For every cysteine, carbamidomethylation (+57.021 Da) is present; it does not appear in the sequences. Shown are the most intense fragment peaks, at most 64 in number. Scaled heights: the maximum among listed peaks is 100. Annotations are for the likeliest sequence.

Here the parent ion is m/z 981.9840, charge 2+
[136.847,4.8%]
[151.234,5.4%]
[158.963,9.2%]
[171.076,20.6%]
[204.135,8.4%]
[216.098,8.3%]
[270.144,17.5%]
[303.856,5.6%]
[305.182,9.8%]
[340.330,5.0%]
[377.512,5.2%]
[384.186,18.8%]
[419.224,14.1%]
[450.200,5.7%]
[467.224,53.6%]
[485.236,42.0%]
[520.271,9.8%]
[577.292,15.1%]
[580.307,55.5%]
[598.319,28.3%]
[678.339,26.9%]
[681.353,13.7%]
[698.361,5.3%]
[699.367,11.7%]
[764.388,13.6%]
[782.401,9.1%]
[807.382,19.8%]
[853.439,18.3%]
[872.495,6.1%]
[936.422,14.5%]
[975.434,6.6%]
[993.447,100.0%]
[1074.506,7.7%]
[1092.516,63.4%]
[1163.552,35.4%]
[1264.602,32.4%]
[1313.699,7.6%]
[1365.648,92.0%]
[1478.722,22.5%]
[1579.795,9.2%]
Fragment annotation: [(204.135, "y2"), (305.182, "y3"), (419.224, "y4"), (520.271, "y5"), (577.292, "y6"), (678.339, "y7"), (807.382, "y8"), (936.422, "y9"), (993.447, "y10"), (1092.516, "y11"), (1163.552, "y12"), (1264.602, "y13"), (1365.648, "y14"), (1478.722, "y15"), (171.076, "b2"), (270.144, "b3"), (384.186, "b4"), (485.236, "b5"), (598.319, "b6"), (699.367, "b7"), (975.434, "y10-H2O"), (1074.506, "y11-H2O"), (467.224, "b5-H2O"), (580.307, "b6-H2O"), (681.353, "b7-H2O"), (782.401, "b8-H2O"), (853.439, "b9-H2O"), (216.098, "internal-NT")]
Possible identities: {"[Delta:H(2)C(2)]-SGVNTLTTAVGEETGTNTGK": "85%"}
Modifications: an acetaldehyde adduct on the N-terminus; Calculated mass: 1961.9542 Da; Error: -0.4 ppm; Explained intensity: 90%; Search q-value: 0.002; Protein: Uncharacterized protein (NVIE_016740, A0A060HS03); Species: Nitrososphaera viennensis; Precursor neutral mass: 1961.953 Da; Order not shown by the fragments: S1-G2, G19-K20

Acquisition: Sample source (organism): Nitrososphaera viennensis EN76. The sample: strain: EN76; material: membrane fraction; medium: freshwater medium with ammonium chloride and pyruvate; setting: continuous bioreactor culture; extract: n-dodecyl-beta-D-maltoside solubilised membrane proteins, gel bands. enzyme=trypsin. Spectrometer: Q Exactive HF. Fragment m/z values are singly charged equivalents where a charge could be assigned, and as recorded otherwise.